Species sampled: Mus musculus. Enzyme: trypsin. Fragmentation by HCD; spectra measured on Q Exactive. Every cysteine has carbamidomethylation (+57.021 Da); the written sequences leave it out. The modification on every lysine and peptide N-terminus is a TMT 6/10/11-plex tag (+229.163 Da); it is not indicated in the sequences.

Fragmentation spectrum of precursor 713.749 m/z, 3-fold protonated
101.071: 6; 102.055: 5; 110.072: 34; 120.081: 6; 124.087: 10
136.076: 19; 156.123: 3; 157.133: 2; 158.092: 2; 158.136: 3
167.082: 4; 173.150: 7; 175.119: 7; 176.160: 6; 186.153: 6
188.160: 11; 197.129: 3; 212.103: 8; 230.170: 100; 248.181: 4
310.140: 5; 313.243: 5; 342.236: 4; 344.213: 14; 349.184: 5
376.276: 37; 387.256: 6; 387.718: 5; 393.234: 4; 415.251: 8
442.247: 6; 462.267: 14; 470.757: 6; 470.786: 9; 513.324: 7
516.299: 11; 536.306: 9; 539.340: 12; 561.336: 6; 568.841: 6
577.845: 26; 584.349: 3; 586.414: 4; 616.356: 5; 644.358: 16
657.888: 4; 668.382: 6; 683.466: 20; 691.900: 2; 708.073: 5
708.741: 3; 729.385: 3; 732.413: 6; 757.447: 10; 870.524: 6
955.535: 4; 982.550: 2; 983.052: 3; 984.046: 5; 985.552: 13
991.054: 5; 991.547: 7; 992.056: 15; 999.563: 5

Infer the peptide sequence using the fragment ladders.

The 3+ precursor ion, m/z 713.749, has neutral mass 2138.225 Da.

Starting from water plus a proton (19.018), the y series reads from the C-terminus:
y1 376.276: +357.258 = K(+229.16)
y2 539.340: +163.064 = Y
y3 668.382: +129.042 = E
Last y ion to MH+: 1470.85 = an unassigned stretch

b-ion series, N-terminus onward, starting at 1.007 (a proton):
b1 344.213: +343.206 = N with the terminal +229.16
b2 415.251: +71.038 = A
b3 516.299: +101.048 = T
b4 644.358: +128.059 = Q
b5 757.447: +113.089 = L/I
b6 870.524: +113.077 = L/I
b7 985.552: +115.028 = perhaps D

Between the cleavages of b 985.552 and y 668.382, by the precursor mass: 486.31 = tentatively E + K(+229.16), order unknown

So far the sequence reads NATQLL{115.028}{486.31}EYK, with masses in place of the unread parts. Each L may be isoleucine.

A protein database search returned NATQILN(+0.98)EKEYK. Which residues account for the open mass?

115.028 Da is N(+0.98), whose residues add up to 115.027.
486.31 Da is EK(+229.16), whose residues add up to 486.300.
Its calculated mass is 2138.219 Da, and the precursor gives 2138.225.

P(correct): 99%
Fragment matches:
y1 +K 376.276
y2 +Y 539.340
y3 +E 668.382
y4²⁺ +K 513.324
y5²⁺ +E 577.845
y7²⁺ +LN(+0.98) 691.900
b1 +N 344.213
b2 +A 415.251
b3 +T 516.299
b4 +Q 644.358
b5 +I 757.447
b6 +L 870.524
b7 +N(+0.98) 985.552
y5-H2O²⁺ 568.841
a2 387.256
precursor-NH3³⁺ 708.073
immonium Q 101.071
immonium E 102.055
immonium Y 136.076
tag ion 230.170